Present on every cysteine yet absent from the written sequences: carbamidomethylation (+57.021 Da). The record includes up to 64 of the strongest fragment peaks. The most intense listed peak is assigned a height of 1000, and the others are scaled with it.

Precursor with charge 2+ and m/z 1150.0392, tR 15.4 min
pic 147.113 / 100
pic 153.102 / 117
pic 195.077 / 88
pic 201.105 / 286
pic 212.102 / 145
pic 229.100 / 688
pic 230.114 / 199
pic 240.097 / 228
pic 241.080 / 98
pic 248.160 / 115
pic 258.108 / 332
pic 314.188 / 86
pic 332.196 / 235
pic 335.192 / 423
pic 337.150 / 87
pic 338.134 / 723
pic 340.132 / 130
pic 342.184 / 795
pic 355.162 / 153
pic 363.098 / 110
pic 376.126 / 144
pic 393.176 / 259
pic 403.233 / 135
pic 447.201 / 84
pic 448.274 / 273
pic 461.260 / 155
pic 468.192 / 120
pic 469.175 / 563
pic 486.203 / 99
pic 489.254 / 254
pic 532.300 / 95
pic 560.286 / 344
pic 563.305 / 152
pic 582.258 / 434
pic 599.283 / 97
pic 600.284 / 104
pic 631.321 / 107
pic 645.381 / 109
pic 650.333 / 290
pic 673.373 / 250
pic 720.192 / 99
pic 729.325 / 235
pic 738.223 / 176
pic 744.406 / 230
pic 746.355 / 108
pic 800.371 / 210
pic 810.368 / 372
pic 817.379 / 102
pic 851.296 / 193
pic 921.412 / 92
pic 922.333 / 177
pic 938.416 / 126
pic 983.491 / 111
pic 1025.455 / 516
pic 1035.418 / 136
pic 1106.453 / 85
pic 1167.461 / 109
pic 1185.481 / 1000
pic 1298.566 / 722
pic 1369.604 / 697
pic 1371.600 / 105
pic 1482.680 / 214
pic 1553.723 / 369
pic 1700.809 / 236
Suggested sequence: QEPMLFALAICSQCSDISTK 99%
Mods: only the fixed ones; Calculated monoisotopic mass: 2298.0694 Da; Error: -2.4 ppm; Cleavages seen: 18 of 19; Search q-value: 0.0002; Precursor neutral mass: 2298.064 Da
Annotated peaks: 147.11 [y1], 248.16 [y2], 335.19 [y3], 448.27 [y4], 563.31 [y5], 650.33 [y6], 810.37 [y7], 938.42 [y8], 1025.46 [y9], 1185.48 [y10], 1298.57 [y11], 1369.60 [y12], 1482.68 [y13], 1553.72 [y14], 1700.81 [y15], 258.11 [b2], 355.16 [b3], 486.20 [b4], 599.28 [b5], 746.36 [b6], 817.38 [b7], 921.41 [y8-NH3], 1167.46 [y10-H2O], 240.10 [b2-H2O], 241.08 [b2-NH3], 337.15 [b3-H2O], 338.13 [b3-NH3], 468.19 [b4-H2O], 469.18 [b4-NH3], 582.26 [b5-NH3], 729.33 [b6-NH3], 800.37 [b7-NH3], 983.49 [b9-H2O], 230.11 [a2], 201.11 [internal PM-CO], 229.10 [internal PM], 332.20 [internal LFA], 342.18 [internal PML], 363.10 [internal CSD], 376.13 [internal CSQ], 403.23 [internal FALA], 489.25 [internal PMLF], 560.29 [internal PMLFA], 673.37 [internal PMLFAL]

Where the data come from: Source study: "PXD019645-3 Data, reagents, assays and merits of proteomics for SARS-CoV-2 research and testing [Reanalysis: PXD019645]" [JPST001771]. Sample details: material: cells. The protease used was trypsin. Measurements were performed with Orbitrap Fusion Lumos as the instrument.